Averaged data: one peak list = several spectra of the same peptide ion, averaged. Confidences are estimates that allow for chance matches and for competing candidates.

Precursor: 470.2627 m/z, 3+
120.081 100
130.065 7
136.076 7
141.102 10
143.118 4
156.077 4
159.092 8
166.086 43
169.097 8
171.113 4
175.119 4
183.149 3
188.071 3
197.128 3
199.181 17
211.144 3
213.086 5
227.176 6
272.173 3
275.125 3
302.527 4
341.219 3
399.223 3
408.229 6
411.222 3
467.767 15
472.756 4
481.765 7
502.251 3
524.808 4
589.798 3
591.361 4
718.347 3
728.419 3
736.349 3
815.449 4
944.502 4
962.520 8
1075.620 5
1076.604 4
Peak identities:
166.086: y1 +F
227.176: b2 +II
341.219: b3 +N
591.361: b5 +IH
728.419: b6 +H
815.449: b7 +S
408.229: b7^2
962.520: b8 +F
481.765: b8^2
1075.620: b9 +L
399.223: b7-18^2
944.502: b8-18
472.756: b8-18^2
199.181: a2
141.102: int. PA-28
169.097: int. PA
183.149: int. LP-28
211.144: int. LP
275.125: int. HH
502.251: int. NIHH
120.081: imm(F)
Peptide matches:
1) IINIHHSFLPAF: 99%
Mods: none; Elemental formula: C69H101N17O15; Intensity explained: 73%; Species: Escherichia coli

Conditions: The sample material stems from Escherichia coli. These are HCD spectra.